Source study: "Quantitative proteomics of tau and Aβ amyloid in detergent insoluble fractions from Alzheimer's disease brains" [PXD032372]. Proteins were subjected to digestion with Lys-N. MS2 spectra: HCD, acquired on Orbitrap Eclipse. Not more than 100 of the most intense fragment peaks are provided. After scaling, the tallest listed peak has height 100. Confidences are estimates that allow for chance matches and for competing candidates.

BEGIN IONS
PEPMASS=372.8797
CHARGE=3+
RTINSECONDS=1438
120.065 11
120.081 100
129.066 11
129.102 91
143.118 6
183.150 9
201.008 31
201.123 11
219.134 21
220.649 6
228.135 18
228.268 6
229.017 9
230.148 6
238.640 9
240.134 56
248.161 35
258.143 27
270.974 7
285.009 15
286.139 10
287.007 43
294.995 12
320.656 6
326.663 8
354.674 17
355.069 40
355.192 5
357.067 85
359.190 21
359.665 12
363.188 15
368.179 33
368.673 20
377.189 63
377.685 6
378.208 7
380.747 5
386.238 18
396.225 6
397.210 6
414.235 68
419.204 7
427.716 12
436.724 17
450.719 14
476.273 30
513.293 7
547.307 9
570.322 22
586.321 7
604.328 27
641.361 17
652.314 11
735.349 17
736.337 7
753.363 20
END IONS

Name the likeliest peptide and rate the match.
KEGVVGAVEKT (confident, 99%)

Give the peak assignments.
y1 at 120.065, internal VGA at 228.135, a2 at 230.148, y4 2+ at 238.640, b2-H2O at 240.134, y2 at 248.161, b2 at 258.143, internal EGV at 286.139, y3-H2O at 359.190, a4 at 386.238, b4-H2O at 396.225, b4-NH3 at 397.210, b4 at 414.235, y4 at 476.273, y5 at 547.307, b6 at 570.322, y6-H2O at 586.321, y6 at 604.328, b7 at 641.361

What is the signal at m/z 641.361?
What appears at m/z 641.361 is b7, namely the first 7 residues (KEGVVGA), charge 1+.